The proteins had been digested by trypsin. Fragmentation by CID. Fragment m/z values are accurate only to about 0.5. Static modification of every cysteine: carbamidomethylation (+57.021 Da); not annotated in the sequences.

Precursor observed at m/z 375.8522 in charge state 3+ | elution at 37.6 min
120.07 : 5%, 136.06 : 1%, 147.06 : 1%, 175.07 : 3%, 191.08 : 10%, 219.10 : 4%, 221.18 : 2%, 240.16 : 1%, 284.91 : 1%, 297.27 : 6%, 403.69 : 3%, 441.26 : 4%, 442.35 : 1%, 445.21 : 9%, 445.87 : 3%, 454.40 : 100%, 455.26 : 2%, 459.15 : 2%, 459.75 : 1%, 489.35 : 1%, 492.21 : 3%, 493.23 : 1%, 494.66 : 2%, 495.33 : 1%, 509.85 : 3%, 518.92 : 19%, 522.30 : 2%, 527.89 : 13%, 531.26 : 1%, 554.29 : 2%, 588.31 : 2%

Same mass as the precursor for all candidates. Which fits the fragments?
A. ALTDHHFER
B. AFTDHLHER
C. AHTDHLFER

The peptide is AFTDHLHER (B).

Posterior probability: 0.99
Peak assignments: 454.40 y7++; 518.92 y8-H2O++; 527.89 y8++; 191.08 a2+; 445.21 y7-H2O++; 120.07 imm. F; 441.26 y3+; 219.10 b2+; 403.69 y6++; 175.07 y1+; 221.18 y3++; 442.35 y3+ isotope